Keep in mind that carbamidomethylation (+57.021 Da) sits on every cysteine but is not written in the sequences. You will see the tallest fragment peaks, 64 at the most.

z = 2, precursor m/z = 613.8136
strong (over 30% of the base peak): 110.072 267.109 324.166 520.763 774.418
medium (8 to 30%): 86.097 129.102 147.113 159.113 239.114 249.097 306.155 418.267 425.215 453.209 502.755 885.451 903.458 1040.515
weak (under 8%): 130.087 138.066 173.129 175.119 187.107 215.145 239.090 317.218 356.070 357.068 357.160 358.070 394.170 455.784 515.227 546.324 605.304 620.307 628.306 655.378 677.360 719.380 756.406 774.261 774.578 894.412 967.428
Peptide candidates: {"SVHEPMQTGLK": "99%"}
PTMs: none | Monoisotopic mass: 1225.6125 Da | Precursor error: +0.1 ppm | Precursor neutral mass: 1225.613 Da | Residues the ladder does not order: S1-V2
Matched peaks: imm. L/I 86.10, imm. H 110.07, y1-H2O 129.10, y1-NH3 130.09, y1 147.11, a2 159.11, b2 187.11, internal-HE-CO 239.11, internal-HE-H2O 249.10, internal-HE 267.11, b3-H2O 306.16, y3 317.22, b3 324.17, internal-PMQ 357.16, y4 418.27, a4 425.22, b4 453.21, internal-PMQTG 515.23, y9 2+ 520.76, y5 546.32, p-NH3 2+ 605.30, y6 677.36, y7-H2O 756.41, y7 774.42, y8-H2O 885.45, y8 903.46, b9 967.43, y9 1040.52

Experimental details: Digest: trypsin. Mass spectrometer: Q Exactive HF.